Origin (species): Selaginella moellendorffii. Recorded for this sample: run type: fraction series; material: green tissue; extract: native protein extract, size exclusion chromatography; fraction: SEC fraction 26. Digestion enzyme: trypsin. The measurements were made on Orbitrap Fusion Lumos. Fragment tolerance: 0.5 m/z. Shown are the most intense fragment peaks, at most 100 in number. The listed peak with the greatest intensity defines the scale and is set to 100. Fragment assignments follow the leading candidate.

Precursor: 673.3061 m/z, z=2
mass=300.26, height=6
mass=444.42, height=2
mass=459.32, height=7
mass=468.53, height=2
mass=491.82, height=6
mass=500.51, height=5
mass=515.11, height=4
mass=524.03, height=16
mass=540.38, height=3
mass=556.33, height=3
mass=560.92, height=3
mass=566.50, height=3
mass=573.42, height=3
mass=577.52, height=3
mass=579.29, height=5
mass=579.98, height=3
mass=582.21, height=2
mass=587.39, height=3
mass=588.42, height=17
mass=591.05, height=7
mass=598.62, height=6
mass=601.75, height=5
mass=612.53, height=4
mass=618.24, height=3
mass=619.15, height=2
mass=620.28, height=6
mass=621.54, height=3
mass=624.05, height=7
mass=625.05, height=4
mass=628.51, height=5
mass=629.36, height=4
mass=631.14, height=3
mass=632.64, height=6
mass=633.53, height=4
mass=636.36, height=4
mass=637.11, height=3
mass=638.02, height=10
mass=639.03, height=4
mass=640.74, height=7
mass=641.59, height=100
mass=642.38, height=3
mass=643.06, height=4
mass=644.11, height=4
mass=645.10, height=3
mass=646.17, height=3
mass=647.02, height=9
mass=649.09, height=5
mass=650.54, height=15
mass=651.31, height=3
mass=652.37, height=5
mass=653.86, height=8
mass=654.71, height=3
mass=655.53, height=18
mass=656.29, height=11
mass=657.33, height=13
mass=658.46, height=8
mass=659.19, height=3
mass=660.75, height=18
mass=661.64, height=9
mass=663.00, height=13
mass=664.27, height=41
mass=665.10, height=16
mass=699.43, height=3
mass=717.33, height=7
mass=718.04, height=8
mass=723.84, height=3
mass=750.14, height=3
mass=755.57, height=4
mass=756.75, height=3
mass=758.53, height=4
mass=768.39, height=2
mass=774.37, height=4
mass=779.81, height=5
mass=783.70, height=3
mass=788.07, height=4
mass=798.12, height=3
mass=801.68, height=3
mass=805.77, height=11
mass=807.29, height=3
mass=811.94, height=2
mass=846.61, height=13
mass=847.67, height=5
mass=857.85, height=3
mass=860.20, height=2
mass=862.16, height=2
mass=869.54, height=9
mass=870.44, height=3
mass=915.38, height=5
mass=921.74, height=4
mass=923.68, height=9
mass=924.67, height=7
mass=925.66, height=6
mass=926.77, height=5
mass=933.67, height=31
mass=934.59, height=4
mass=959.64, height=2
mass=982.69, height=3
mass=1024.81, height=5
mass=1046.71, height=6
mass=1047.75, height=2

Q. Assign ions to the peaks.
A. {"664.27": "precursor-H2O++", "933.67": "y7", "588.42": "y4", "524.03": "y8++", "846.61": "y6", "869.54": "b8-H2O", "459.32": "y3", "1046.71": "y8", "300.26": "b3", "500.51": "b5", "847.67": "y6 iso1", "934.59": "y7 iso1", "758.53": "b7", "870.44": "b8-H2O iso1", "699.43": "y5-H2O", "1047.75": "y8 iso1"}

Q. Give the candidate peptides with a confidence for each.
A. {"GLELSEEEHM[Oxidation]R": "99%"}

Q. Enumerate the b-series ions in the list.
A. b3, b5 and b7.

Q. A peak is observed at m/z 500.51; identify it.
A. mz=500.51; ion=b5; description=the first 5 residues (GLELS), charge 1+